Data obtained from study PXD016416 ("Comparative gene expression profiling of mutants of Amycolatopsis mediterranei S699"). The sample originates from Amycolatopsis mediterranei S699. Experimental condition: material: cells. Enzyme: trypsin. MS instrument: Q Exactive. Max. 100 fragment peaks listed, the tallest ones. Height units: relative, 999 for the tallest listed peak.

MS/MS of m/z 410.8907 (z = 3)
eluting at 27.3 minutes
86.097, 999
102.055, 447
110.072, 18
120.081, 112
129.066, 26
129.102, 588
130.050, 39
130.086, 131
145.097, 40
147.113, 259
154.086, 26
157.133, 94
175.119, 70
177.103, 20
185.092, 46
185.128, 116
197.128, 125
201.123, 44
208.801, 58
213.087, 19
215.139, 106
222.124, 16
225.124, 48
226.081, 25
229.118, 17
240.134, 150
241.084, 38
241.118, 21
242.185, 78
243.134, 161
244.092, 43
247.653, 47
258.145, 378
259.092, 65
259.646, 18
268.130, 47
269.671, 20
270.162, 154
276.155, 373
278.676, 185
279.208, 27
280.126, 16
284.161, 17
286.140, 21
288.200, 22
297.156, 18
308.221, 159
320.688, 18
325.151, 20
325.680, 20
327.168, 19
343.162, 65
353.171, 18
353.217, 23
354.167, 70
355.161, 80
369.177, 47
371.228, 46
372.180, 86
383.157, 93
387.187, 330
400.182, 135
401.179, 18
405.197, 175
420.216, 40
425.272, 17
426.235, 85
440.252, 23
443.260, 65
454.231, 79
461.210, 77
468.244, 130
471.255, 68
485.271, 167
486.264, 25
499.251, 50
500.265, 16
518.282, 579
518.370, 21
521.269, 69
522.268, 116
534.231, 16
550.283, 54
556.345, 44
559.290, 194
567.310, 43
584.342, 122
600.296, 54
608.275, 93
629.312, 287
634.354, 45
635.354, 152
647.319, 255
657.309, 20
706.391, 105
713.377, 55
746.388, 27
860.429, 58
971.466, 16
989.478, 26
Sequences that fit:
1) IKENVELEEK - very strong, 99%
Modifications: none
Chemical formula: C53H91N13O20
Precursor error: -0.1 ppm
Matched intensity: 65%
Bond coverage: 9 of 9
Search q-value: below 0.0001
Source protein: Phosphomethylpyrimidine synthase (thiC, A0A9R0P6K7)
Residues: 342-351
Organism: Amycolatopsis mediterranei
Observed mass: 1229.650 Da
Peak labels: 86.097 is immonium L/I | 102.055 is immonium E | 129.102 is y1-H2O | 130.086 is y1-NH3 | 147.113 is y1 | 201.123 is internal-VE-CO | 215.139 is internal-EL-CO | 225.124 is internal-EL-H2O | 226.081 is internal-EN-H2O | 229.118 is internal-VE | 241.084 is internal-EE-H2O | 242.185 is b2 | 243.134 is internal-EL | 244.092 is internal-EN | 258.145 is y2-H2O | 259.092 is internal-EE | 259.646 is y4++ | 276.155 is y2 | 284.161 is b5-NH3++ | 325.151 is internal-ENV-H2O | 343.162 is internal-ENV | 353.217 is b3-H2O | 371.228 is b3 | 387.187 is y3-H2O | 405.197 is y3 | 468.244 is b4-NH3 | 471.255 is internal-KENV | 485.271 is b4 | 518.282 is y4 | 550.283 is y9-H2O++ | 556.345 is a5 | 559.290 is y9++ | 567.310 is b5-NH3 | 584.342 is b5 | 629.312 is y5-H2O | 647.319 is y5 | 713.377 is b6 | 746.388 is y6 | 860.429 is y7 | 971.466 is y8-H2O | 989.478 is y8